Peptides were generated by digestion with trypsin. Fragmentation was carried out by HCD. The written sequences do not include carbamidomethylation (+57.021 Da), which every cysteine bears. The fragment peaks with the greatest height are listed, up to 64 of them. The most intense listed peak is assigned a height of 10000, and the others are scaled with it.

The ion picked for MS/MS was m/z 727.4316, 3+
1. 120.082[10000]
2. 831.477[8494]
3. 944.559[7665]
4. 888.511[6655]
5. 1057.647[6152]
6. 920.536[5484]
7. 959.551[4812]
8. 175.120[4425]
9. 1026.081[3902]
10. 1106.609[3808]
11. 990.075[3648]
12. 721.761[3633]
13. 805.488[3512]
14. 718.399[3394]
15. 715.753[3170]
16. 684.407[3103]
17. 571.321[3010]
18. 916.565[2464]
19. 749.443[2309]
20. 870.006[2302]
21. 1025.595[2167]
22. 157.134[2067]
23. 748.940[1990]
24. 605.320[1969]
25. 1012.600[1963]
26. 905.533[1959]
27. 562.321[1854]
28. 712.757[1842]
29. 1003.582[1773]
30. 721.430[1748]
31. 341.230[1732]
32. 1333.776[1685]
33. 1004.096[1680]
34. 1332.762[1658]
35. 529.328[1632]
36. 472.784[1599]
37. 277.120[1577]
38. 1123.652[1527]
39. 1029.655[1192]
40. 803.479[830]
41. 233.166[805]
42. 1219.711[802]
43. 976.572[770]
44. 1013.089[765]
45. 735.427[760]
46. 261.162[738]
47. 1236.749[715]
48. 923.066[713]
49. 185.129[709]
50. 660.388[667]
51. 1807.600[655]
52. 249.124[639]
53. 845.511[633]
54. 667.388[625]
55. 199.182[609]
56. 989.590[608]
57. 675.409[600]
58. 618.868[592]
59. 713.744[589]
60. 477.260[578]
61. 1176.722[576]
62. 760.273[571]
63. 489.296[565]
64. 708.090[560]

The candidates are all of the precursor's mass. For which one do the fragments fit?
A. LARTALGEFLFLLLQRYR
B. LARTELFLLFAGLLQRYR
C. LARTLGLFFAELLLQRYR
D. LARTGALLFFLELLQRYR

Select B (LARTELFLLFAGLLQRYR). Matched b and y ions stand at 9 for A, 23 for B, 8 for C and 9 for D.

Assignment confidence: confident, 99%
Ions assigned: 120.082 [imm F]; 157.134 [a(2)]; 175.120 [y(1)]; 185.129 [b(2)]; 233.166 [internal-LF-28]; 261.162 [internal-LF]; 341.230 [b(3)]; 472.784 [b(8)^2]; 477.260 [y(3)-17]; 529.328 [b(9)^2]; 562.321 [y(9)^2]; 571.321 [b(5)]; 605.320 [y(4)-17]; 618.868 [y(10)^2]; 667.388 [b(6)-17]; 675.409 [y(11)^2]; 684.407 [b(6)]; 718.399 [y(5)-17]; 721.430 [p-18^3]; 721.761 [p-17^3]; 735.427 [y(5)]; 748.940 [y(12)^2]; 749.443 [y(12)^2 iso1]; 803.479 [a(7)]; 805.488 [y(13)^2]; 831.477 [b(7)]; 870.006 [y(14)^2]; 888.511 [y(7)-17]; 905.533 [y(7)]; 916.565 [a(8)]; 920.536 [y(15)^2]; 944.559 [b(8)]; 959.551 [y(8)-17]; 976.572 [y(8)]; 989.590 [y(16)-18^2]; 990.075 [y(16)-17^2]; 1003.582 [b(17)^2]; 1025.595 [y(17)-17^2]; 1029.655 [a(9)]; 1057.647 [b(9)]; 1106.609 [y(9)-17]; 1123.652 [y(9)]; 1219.711 [y(10)-17]; 1332.762 [b(12)]; 1333.776 [b(12) iso1]